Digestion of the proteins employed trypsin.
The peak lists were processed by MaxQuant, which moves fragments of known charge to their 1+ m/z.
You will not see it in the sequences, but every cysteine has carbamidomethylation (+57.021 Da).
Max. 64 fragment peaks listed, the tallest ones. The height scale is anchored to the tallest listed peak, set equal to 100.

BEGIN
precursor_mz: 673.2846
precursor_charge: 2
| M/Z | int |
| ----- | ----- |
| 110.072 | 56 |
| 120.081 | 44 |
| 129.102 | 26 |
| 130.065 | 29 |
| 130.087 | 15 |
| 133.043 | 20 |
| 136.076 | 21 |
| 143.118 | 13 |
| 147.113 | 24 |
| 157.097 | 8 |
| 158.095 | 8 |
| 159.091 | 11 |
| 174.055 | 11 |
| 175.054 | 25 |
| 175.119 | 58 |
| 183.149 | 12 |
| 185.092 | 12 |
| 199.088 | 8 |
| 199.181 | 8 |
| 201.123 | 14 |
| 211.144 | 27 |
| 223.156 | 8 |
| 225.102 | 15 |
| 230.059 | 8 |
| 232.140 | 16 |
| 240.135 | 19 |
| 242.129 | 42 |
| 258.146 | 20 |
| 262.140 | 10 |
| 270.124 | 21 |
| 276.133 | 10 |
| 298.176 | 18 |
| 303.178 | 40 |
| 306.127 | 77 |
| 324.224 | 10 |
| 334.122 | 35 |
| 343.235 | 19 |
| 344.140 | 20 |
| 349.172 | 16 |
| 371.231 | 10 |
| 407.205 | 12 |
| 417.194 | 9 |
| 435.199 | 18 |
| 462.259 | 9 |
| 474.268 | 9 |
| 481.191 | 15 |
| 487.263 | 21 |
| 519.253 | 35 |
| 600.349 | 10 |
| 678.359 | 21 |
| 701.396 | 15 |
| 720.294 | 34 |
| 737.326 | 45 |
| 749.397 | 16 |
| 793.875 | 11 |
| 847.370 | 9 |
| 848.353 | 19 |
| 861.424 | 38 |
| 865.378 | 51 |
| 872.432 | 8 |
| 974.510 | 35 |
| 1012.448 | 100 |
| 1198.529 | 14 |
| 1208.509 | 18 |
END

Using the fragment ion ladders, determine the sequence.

Neutral mass 1344.555 Da (precursor m/z 673.2846, 2+).

y series from the C-terminal end, starting value H2O + H+ (19.018):
y1 175.119: +156.101 = R
y2 303.178: +128.059 = Q
y4 519.253: +216.075 = possibly D + T, or E + S
y? 737.326: +218.073 = possibly A + M(+15.99), or M + S
y? 865.378: +128.052 = Q
y? 1012.448: +147.070 = F
y? 1198.529: +186.081 = W
Spacing between the final y ion and MH+: 147.03 = M(+15.99)

b ions: N-terminus first, starting mass one proton (1.007):
b2 334.122: +333.115 = possibly M(+15.99) + W
b3 481.191: +147.069 = F

Together the steps give M(+15.99)WFQ[218.073 Da][216.075 Da]QR, with each open stretch written as its mass.

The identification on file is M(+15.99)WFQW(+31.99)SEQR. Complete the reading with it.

W(+31.99) weighs 218.069, for the gap of 218.073.
SE weighs 216.075, for the gap of 216.075.
Whole peptide: calculated 1344.556 Da, measured 1344.555.

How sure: 0.85
Peak assignments:
- 1012.448: y(7)
- 306.127: a(2)
- 175.119: y(1)
- 865.378: y(6)
- 737.326: y(5)
- 120.081: Imm-F
- 303.178: y(2)
- 334.122: b(2)
- 519.253: y(4)
- 720.294: y(5)-NH3
- 270.124: b(2)-CH4SO
- 848.353: y(6)-NH3
- 481.191: b(3)
- 1198.529: y(8)
- 159.091: Imm-W
- 276.133: internal-FQ
- 847.370: y(6)-H2O
- 417.194: b(3)-CH4SO
- 158.095: y(1)-NH3